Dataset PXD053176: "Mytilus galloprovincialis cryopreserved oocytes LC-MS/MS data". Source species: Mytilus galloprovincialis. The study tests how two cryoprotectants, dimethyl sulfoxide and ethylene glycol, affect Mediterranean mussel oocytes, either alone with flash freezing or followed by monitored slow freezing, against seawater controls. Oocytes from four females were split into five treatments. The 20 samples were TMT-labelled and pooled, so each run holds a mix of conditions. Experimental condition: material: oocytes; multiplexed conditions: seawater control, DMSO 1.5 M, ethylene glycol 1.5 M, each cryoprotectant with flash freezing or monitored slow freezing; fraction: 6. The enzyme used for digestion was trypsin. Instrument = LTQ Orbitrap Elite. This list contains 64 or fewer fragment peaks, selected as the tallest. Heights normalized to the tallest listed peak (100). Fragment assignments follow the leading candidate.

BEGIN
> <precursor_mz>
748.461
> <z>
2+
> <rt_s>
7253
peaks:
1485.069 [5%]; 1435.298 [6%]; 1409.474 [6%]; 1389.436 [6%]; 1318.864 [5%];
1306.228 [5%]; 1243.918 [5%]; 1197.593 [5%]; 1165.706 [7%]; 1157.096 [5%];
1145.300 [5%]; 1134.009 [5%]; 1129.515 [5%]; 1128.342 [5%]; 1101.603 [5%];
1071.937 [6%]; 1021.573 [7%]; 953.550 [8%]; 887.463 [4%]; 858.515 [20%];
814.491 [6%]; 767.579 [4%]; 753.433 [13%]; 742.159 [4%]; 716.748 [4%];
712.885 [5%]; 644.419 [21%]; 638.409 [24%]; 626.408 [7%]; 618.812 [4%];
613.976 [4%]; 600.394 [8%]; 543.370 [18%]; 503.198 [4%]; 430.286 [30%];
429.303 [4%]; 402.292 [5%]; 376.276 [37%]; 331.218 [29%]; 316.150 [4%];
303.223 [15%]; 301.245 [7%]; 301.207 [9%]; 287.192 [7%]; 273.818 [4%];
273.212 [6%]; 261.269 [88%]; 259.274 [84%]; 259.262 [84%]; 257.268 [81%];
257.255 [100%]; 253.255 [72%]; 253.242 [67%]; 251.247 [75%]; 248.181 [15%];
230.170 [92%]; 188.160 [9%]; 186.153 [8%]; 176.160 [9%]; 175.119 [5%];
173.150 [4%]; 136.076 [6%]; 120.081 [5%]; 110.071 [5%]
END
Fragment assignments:
immonium Y	136.076
tag ion	230.170
a_1	303.223
TVD internal	316.150
b_1	331.218
y_1	376.276
a_2	402.292
b_2	430.286
b_3	543.370
b_4-H2O	626.408
y_3	638.409
b_4	644.419
y_4	753.433
b_6	858.515
y_6	953.550
b_7	1021.573
y_8	1165.706
Putative IDs: {"(tmt)-TVLTVDYVK(tmt)": 0.99}
PTMs: a TMT 6/10/11-plex tag on the N-terminus and a TMT 6/10/11-plex tag on K9
Elemental formula: C64[13C]8H120N12[15N]2O19
Bonds covered: 8 of 8
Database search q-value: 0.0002
Observed mass: 1494.907 Da